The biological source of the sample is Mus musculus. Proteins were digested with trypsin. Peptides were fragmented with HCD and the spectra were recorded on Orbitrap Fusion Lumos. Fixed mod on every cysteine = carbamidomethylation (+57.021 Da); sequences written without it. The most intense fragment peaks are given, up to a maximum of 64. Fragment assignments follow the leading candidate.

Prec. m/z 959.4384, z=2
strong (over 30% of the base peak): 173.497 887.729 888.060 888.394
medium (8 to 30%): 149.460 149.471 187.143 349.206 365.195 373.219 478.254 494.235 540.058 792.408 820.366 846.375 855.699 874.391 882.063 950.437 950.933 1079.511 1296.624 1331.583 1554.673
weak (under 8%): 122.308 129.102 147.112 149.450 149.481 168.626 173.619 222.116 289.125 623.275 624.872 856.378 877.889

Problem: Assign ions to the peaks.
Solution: y1-H2O at 129.102, y1 at 147.112, y3 at 349.206, b4 at 365.195, y4 at 478.254, b5 at 494.235, b6 at 623.275, y8 at 792.408, y17^2+ at 874.391, parent-H2O^2+ at 950.437, parent-NH3^2+ at 950.933, y11 at 1079.511

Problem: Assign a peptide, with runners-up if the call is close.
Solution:
- GIGHEESESAESGAVETTK | very high

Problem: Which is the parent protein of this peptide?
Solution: Interferon-gamma-inducible GTPase 10 (Gm12250, Q0GUM3), residues 90 to 108.

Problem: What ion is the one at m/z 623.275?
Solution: Peak at m/z 623.275, assigned b6: the first 6 residues (GIGHEE), charge 1+.

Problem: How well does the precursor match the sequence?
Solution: The computed m/z is 959.4372; the error is therefore +1.2 ppm.